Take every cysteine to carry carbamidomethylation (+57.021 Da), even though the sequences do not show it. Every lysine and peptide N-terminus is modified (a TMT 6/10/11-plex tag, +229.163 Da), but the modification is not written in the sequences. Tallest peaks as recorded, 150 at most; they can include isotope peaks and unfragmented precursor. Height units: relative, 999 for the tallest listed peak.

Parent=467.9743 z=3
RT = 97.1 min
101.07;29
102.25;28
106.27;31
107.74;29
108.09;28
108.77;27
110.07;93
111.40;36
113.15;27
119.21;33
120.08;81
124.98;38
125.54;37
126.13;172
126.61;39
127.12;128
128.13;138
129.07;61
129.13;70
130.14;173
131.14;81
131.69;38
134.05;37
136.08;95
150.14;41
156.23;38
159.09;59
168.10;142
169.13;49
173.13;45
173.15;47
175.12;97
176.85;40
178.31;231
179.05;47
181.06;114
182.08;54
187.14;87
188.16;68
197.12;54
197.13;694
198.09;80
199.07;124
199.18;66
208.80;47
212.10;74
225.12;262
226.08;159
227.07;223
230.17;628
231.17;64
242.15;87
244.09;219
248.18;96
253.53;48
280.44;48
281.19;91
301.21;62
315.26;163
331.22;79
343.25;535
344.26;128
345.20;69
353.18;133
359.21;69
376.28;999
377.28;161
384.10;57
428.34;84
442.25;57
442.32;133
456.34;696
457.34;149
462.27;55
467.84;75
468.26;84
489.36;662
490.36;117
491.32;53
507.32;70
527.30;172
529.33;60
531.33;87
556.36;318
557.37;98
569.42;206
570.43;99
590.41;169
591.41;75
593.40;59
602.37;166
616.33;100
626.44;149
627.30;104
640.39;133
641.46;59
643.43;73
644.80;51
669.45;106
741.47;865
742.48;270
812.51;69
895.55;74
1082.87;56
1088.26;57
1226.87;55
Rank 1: LIIGDATLK 99%
Molecular formula: C59[13C]8H118N12[15N]2O17
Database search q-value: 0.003
Protein's organism: Mus musculus
Neutral mass: 1400.901 Da
Stretches of unproven order: none
Annotated peaks:
126.13 → tag reporter
127.12 → tag reporter
128.13 → tag reporter
129.13 → tag reporter
130.14 → tag reporter
131.14 → tag reporter
230.17 → tag ion
231.17 → tag ion iso1
244.09 → internal-GDA
315.26 → a1+
343.25 → b1+
344.26 → b1+ iso1
376.28 → y1+
377.28 → y1+ iso1
428.34 → a2+
456.34 → b2+
457.34 → b2+ iso1
489.36 → y2+
490.36 → y2+ iso1
569.42 → b3+
570.43 → b3+ iso1
590.41 → y3+
591.41 → y3+ iso1
626.44 → b4+
643.43 → y4-H2O+
741.47 → b5+
742.48 → b5+ iso1
812.51 → b6+
895.55 → b7-H2O+

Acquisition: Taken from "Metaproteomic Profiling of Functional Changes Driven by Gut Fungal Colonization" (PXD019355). Organism: Mus musculus. The sample: material: jejunal tissue. The digestion used trypsin. Fragmentation: HCD; instrument: Orbitrap Fusion Lumos.